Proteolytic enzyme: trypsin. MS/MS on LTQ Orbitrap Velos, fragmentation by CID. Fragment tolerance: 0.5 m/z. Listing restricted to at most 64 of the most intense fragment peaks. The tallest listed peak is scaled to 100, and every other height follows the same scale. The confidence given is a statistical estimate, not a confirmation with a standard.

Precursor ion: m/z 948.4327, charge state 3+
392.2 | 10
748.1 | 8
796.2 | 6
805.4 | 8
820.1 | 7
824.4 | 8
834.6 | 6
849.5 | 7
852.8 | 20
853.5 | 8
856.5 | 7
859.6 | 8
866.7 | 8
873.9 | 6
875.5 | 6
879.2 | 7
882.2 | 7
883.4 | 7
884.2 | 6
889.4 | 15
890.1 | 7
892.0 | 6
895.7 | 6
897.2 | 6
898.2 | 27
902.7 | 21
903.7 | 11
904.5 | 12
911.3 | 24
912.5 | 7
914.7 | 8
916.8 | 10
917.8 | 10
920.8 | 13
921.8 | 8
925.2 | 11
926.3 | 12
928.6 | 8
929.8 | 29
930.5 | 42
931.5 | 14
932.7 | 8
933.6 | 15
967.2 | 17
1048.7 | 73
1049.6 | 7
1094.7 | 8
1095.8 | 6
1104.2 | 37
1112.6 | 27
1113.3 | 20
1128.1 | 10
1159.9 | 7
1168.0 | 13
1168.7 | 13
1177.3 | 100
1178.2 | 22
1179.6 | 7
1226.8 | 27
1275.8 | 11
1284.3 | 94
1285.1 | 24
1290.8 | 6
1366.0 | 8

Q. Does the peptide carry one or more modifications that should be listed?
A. No.

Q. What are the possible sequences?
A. LYDVEQYEVDAETGHIDYDQLAEK
Conf.: secure

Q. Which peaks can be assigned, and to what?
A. 392.2 (b3) | 852.8 (y15++) | 875.5 (b15++) | 902.7 (y16++) | 911.3 (b7) | 967.2 (y17++) | 1048.7 (y18++) | 1094.7 (y9) | 1095.8 (y9 isotope) | 1112.6 (y19++) | 1168.0 (y20-H2O++) | 1177.3 (y20++) | 1226.8 (y21++) | 1284.3 (y22++)

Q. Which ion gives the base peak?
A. m/z 1177.3 corresponds to y20++, i.e. the last 20 residues (EQYEVDAETGHIDYDQLAEK), charge 2+.

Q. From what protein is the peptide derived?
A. Serine hydroxymethyltransferase (glyA1, D4GXG2), residues 137 to 160.